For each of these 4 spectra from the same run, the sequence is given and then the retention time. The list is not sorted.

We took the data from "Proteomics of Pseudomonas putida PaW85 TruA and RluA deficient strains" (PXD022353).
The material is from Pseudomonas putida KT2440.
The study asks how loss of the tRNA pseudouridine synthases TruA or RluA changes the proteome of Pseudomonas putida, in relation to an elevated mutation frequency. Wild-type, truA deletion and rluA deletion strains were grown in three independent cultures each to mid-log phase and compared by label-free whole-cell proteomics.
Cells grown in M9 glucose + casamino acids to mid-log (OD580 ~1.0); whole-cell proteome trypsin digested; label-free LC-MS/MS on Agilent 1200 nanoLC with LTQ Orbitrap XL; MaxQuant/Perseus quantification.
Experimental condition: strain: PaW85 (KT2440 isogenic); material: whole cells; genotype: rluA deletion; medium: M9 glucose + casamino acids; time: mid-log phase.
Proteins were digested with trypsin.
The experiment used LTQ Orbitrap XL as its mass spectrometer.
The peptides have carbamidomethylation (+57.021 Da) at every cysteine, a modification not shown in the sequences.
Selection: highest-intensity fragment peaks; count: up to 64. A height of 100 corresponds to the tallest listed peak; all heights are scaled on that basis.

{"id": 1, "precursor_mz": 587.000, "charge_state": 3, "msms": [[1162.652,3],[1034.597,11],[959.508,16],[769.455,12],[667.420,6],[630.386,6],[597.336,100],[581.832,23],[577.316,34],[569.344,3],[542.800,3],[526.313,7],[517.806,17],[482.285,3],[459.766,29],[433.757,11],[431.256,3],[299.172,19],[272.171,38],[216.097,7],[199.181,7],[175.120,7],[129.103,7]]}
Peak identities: 175.12 (y1+ +R); 272.17 (y2+ +P); 597.34 (y5+ +PVE); 299.17 (y5++); 769.46 (b6+); 433.76 (b7++ +P); 482.29 (b8++ +P); 1034.60 (b9+ +A); 517.81 (b9++); 1162.65 (b10+ +Q); 581.83 (b10++); 199.18 (a2+)
Peptide: ILKREEPPAQPVEPR
Confidence: 0.99
tR = 52.3 min

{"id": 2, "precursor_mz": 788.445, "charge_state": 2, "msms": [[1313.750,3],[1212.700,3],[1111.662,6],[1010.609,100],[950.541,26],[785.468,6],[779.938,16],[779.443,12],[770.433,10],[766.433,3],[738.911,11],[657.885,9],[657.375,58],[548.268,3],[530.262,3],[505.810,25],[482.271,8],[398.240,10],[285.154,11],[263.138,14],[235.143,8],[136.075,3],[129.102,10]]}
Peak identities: 657.38 (y6+); 785.47 (y7+ +K); 1010.61 (y9+ +PK); 505.81 (y9++); 1111.66 (y10+ +T); 1212.70 (y11+ +T); 1313.75 (y12+ +T); 738.91 (y13++ +Y); 263.14 (b2+ +VY); 548.27 (b5-H2O+); 235.14 (a2+); 779.44 (p-H2O++); 779.94 (p-NH3++); 136.08 (immonium Y)
Peptide: VYTTTPKKPNSALR
Confidence: 0.99
tR = 43.1 min

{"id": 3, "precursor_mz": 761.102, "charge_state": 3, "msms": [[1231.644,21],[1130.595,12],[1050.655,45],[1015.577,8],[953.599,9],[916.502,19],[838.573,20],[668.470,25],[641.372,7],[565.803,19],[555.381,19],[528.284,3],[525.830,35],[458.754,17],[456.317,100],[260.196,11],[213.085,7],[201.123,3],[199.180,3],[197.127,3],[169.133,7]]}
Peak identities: 260.20 (y2+ +IK); 456.32 (y4+ +PV); 555.38 (y5+ +V); 668.47 (y6+ +L); 838.57 (y8+ +GL); 953.60 (y9+ +D); 1050.66 (y10+ +P); 525.83 (y10++); 641.37 (b5+); 916.50 (b8+ +GFA); 458.75 (b8++); 1015.58 (b9+ +V); 1130.60 (b10+ +D); 565.80 (b10++); 1231.64 (b11+ +T); 169.13 (int(VP-CO)); 197.13 (int(VP)); 213.09 (int(PD))
Peptide: KYVHIGFAVDTPDGLLVPVIK
Confidence: 0.99
tR = 195.1 min

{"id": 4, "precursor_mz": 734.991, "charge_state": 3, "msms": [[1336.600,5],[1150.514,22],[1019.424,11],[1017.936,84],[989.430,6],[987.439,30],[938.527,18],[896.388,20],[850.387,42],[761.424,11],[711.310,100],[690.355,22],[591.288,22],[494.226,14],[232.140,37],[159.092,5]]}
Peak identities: 232.14 (y2+ +GR); 591.29 (y5+ +VME); 690.36 (y6+ +V); 850.39 (y7+ +C); 987.44 (y8+ +H); 494.23 (y8++); 1150.51 (y9+ +Y); 1336.60 (y10+ +W); 896.39 (y14++); 989.43 (y16++ +GE); 1017.94 (y17++ +G); 711.31 (y18+++ +P); 159.09 (immonium W)
Peptide: APGGEGFNHWYHCVVMEGR
Confidence: 0.99
tR = 154.4 min